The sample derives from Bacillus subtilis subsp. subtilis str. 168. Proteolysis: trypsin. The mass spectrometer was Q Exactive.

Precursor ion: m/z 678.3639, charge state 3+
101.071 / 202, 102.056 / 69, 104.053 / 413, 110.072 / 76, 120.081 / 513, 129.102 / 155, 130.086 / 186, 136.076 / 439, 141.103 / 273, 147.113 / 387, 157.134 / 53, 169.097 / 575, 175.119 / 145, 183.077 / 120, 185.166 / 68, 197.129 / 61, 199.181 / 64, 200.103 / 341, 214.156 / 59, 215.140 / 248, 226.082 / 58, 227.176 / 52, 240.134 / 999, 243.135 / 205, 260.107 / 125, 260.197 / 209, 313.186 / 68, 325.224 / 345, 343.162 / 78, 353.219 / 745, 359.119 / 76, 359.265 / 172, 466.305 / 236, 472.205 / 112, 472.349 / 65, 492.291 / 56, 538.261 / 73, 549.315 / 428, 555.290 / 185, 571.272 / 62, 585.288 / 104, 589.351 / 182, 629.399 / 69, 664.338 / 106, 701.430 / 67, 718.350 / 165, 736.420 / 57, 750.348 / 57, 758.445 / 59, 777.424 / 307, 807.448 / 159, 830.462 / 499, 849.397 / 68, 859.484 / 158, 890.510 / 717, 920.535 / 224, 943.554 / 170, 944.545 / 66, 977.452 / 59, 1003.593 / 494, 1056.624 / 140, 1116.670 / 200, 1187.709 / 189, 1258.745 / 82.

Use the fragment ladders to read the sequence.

The precursor has m/z 678.3639 and charge 3+, which gives a neutral mass of 2032.070 Da.

y-ion ladder, read starting at the C-terminus, from H2O plus a proton (19.018):
y1 147.113: +128.095 = K
y2 260.197: +113.084 = L/I
y3 359.265: +99.068 = V
y4 472.349: +113.084 = L/I
y6 701.430: +229.081 = a gap that may be D + N (this step gives no order)
y7 830.462: +129.032 = E
y8 943.554: +113.092 = L/I
y9 1056.624: +113.070 = L/I
MH+ - last y ion: 976.45 = an unassigned stretch

b-ion series, N-terminus onward, starting at 1.007 (a proton):
b2 200.103: +199.096 = a gap that may be A + Q (this step gives no order)
b3 313.186: +113.083 = L/I
b5 555.290: +242.104 = a gap that may be N + Q (this step gives no order)
b6 718.350: +163.060 = Y
b7 849.397: +131.047 = M
b8 977.452: +128.055 = Q

Together the steps give {199.096}L{242.104}YMQLLE{229.081}LVLK, with each open stretch written as its mass. Read L as L or I.

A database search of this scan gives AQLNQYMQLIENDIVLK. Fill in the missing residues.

The gap of 199.096 is AQ, calculated 199.096.
The gap of 242.104 is NQ, calculated 242.102.
The gap of 229.081 is ND, calculated 229.070.
The peptide's calculated mass is 2032.066 Da.

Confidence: 0.99
Identified fragments:
830.462: y7
136.076: imm. Y
104.053: imm. M
147.113: y1
200.103: b2
260.197: y2
101.071: imm. Q
130.086: y1-NH3
555.290: b5
359.265: y3
943.554: y8
718.350: b6
129.102: y1-H2O
1056.624: y9
183.077: b2-NH3
472.205: int IEND
343.162: int NDI
359.119: int END
538.261: b5-NH3
102.056: imm. E
313.186: b3
849.397: b7
701.430: y6
472.349: y4
977.452: b8